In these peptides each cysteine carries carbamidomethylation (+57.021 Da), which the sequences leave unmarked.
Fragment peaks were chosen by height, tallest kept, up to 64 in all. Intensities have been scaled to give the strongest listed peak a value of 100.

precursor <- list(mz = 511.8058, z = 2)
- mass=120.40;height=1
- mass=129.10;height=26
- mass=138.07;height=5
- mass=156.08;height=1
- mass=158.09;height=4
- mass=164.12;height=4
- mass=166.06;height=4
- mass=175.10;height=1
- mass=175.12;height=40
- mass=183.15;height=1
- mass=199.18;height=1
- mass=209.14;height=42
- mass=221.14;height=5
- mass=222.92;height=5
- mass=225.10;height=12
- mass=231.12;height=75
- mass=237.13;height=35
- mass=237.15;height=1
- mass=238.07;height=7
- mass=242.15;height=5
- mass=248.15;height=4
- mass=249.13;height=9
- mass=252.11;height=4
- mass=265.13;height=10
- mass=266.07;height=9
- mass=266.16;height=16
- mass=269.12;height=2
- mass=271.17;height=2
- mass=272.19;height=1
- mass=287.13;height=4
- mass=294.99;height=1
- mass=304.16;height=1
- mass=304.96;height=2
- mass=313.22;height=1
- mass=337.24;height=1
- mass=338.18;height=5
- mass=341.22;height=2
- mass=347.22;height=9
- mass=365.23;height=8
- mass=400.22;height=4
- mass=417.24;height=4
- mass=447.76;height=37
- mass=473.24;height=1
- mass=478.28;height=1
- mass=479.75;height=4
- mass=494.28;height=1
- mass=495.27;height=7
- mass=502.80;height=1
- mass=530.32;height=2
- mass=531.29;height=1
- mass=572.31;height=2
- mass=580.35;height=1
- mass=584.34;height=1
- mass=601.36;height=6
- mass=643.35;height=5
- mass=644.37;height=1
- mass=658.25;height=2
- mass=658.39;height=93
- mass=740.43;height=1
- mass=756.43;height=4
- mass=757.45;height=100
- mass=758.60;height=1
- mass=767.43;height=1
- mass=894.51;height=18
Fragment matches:
- y1 +R, 175.12
- y2 +E, 304.16
- y3 +L, 417.24
- y4 +L, 530.32
- y5 +A, 601.36
- y6 +G, 658.39
- y7 +V, 757.45
- y8 +H, 894.51
- y8 2+, 447.76
- b2 +KH, 266.16
- b3 +V, 365.23
- y1-NH3, 158.09
- y2-NH3, 287.13
- y3-NH3, 400.22
- y5-NH3, 584.34
- y7-NH3, 740.43
- b2-H2O, 248.15
- b2-NH3, 249.13
- b3-H2O, 347.22
- a3, 337.24
- parent-H2O 2+, 502.80
- int(HV-CO), 209.14
- int(HV), 237.13
- int(GAL), 242.15
- int(VGAL), 341.22
Hits:
1) KHVGALLER 0.99
Error: -6.1 ppm
Matched intensity: 67%
Bond coverage: 8 of 8
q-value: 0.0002
Species: Mus musculus
Precursor neutral mass: 1021.597 Da

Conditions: The sample is from Mus musculus. Proteolytic enzyme: trypsin. Instrument: Q Exactive HF, HCD.